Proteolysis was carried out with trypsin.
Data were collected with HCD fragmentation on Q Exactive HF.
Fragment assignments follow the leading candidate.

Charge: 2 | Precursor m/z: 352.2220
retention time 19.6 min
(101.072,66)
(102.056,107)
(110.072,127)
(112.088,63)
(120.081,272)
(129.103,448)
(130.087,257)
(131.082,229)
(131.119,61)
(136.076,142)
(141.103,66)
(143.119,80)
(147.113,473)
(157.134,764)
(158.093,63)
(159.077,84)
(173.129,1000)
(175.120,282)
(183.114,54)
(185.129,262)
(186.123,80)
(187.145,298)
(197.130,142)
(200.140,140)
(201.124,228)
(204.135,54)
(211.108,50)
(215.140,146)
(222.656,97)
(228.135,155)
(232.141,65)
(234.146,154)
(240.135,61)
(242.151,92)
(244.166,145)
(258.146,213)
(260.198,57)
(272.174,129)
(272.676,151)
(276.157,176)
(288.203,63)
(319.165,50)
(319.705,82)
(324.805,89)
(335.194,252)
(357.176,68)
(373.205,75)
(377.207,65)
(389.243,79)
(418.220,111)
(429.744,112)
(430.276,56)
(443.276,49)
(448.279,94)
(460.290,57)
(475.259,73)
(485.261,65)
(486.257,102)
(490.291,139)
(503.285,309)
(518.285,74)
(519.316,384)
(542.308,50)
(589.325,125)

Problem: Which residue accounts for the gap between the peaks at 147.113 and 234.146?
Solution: Peak-to-peak difference 87.033; matches serine (S), residue mass 87.032.

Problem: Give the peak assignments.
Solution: y1 +K 147.113 | y2 +S 234.146 | y3 +T 335.194 | y4 +I 448.279 | y5 +A 519.316 | b2 +AL 185.129 | y1-H2O 129.103 | y1-NH3 130.087 | a2 157.134

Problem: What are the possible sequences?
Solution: ALAITSK
Confidence in the match: near certain, 98%
Next best: none in contention

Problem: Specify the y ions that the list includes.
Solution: y1, y2, y3, y4 and y5.